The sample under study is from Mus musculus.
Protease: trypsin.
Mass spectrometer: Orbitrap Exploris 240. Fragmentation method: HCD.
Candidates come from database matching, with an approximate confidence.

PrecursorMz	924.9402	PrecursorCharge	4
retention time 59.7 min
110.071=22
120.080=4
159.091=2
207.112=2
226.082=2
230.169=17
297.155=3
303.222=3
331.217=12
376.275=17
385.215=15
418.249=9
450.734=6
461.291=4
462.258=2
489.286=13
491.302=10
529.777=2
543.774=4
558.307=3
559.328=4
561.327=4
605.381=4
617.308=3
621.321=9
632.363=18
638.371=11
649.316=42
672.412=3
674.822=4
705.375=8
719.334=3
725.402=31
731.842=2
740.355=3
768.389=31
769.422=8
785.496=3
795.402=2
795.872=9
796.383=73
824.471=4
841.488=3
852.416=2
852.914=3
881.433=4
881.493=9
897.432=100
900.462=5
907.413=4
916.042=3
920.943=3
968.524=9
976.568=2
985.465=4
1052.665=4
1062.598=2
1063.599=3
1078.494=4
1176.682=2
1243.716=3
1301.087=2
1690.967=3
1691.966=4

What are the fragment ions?
376.275 y1 +K[+229.1629]
491.302 y2 +D
638.371 y3 +F
725.402 y4 +S
824.471 y5 +V
881.493 y6 +G
968.524 y7 +S
462.258 b2 +[+229.1629]-MT
561.327 b3 +V
632.363 b4 +A
769.422 b5 +H
385.215 b5²⁺
900.462 b6 +M
450.734 b6²⁺
543.774 b7²⁺ +W
617.308 b8²⁺ +F
674.822 b9²⁺ +D
731.842 b10²⁺ +N
795.872 b11²⁺ +Q
852.416 b12²⁺ +I
920.943 b13²⁺ +H
985.465 b14²⁺ +E
1078.494 b16²⁺ +AD
719.334 b16³⁺
1301.087 b20²⁺
110.071 imm H
120.080 imm F
159.091 imm W
230.169 cleaved tag
852.914 b12²⁺ isotope

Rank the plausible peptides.
1. [+229.1629]-MTVAHMWFDNQIHEADTTENQSGVSFDK[+229.1629] - confident

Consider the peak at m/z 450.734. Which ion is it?
The signal at m/z 450.734 is annotated b6²⁺: the first 6 residues (MTVAHM), charge 2+.

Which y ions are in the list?
y1, y2, y3, y4, y5, y6 and y7.

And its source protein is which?
Sodium/potassium-transporting ATPase subunit alpha-1 (Atp1a1, Q8VDN2), residues 386 to 413.